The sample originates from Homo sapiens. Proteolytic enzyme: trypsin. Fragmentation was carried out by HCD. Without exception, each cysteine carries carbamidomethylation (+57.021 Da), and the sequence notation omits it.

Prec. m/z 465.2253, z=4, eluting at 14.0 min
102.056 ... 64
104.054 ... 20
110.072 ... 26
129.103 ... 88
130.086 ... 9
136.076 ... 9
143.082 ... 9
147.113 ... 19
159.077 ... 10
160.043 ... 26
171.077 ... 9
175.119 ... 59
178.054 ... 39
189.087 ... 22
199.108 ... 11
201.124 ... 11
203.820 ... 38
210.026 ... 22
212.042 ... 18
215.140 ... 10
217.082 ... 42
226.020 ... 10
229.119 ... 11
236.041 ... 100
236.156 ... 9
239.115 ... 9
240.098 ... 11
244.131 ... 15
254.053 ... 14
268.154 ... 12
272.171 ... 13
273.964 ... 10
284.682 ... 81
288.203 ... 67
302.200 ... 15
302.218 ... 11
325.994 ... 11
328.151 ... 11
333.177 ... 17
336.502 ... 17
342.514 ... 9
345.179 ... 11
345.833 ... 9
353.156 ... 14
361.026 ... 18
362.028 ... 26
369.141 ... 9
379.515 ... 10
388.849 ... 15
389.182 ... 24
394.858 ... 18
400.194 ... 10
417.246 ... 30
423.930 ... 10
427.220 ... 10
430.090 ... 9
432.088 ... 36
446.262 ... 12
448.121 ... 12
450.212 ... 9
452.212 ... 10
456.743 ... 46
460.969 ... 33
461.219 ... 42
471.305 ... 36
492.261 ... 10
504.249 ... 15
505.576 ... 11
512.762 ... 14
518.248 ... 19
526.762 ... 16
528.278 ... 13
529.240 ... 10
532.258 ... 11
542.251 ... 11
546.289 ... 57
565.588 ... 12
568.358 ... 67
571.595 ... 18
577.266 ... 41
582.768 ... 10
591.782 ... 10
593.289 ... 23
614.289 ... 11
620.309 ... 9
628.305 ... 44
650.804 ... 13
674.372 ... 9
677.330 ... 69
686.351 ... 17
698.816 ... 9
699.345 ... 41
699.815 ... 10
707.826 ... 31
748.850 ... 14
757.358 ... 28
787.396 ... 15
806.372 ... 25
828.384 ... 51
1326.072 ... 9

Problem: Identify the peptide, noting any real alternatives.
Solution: KSEVNDKNHEMEEIR
ID confidence: 0.99

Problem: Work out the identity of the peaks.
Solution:
* 175.12 = y1
* 288.20 = y2
* 417.25 = y3
* 546.29 = y4
* 677.33 = y5
* 806.37 = y6
* 529.24 = y8++
* 593.29 = y9++
* 650.80 = y10++
* 707.83 = y11++
* 757.36 = y12++
* 577.27 = y14+++
* 345.18 = b3
* 526.76 = b9++
* 528.28 = y4-H2O
* 698.82 = y11-H2O++
* 748.85 = y12-NH3++
* 199.11 = b2-NH3
* 328.15 = b3-NH3
* 427.22 = b4-NH3
* 518.25 = b9-NH3++
* 582.77 = b10-NH3++
* 460.97 = precursor-NH3++++
* 102.06 = imm E
* 104.05 = imm M
* 110.07 = imm H
* 461.22 = precursor-NH3++++ isotope
Looks chimeric with: RNEIDAEPPAKR (3+), giving b3 400.19, y4 471.31, y5 568.36, b5 628.31, b6 699.35, b7 828.38